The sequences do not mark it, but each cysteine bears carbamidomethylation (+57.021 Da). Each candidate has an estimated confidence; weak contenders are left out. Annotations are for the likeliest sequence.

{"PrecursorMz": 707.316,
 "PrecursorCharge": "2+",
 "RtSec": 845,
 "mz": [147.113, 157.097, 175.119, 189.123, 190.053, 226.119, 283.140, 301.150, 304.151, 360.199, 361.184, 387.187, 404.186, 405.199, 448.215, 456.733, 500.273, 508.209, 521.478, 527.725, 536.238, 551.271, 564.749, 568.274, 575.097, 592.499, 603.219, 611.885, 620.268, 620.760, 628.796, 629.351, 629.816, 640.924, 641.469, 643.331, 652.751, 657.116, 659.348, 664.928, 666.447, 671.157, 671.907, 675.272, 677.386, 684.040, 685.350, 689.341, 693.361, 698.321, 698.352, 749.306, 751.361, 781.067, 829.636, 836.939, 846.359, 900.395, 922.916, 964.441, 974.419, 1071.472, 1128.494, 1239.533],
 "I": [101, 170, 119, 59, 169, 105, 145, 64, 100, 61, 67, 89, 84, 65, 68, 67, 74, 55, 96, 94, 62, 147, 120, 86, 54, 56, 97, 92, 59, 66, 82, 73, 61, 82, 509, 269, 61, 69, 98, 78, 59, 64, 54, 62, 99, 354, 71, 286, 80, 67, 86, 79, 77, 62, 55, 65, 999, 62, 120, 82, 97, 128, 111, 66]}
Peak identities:
175.119: y1 +R
361.184: y3 +GE
448.215: y4 +S
620.268: y6 +GD
749.306: y7 +E
846.359: y8 +P
974.419: y9 +Q
1071.472: y10 +P
536.238: y10(2+)
1128.494: y11 +G
564.749: y11(2+)
157.097: b2 +GV
568.274: b6
527.725: y10-17(2+)
620.760: y12-17(2+)
283.140: int GPQ
Candidate peptides:
1. GVEGPQPEGDSGER [secure]
PTMs: none; Calculated monoisotopic mass: 1412.6168 Da; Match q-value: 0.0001; Neutral mass: 1412.617 Da

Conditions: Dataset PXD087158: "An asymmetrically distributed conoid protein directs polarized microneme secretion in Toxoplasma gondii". Sample source (organism): Toxoplasma gondii ME49. For digestion, trypsin was used.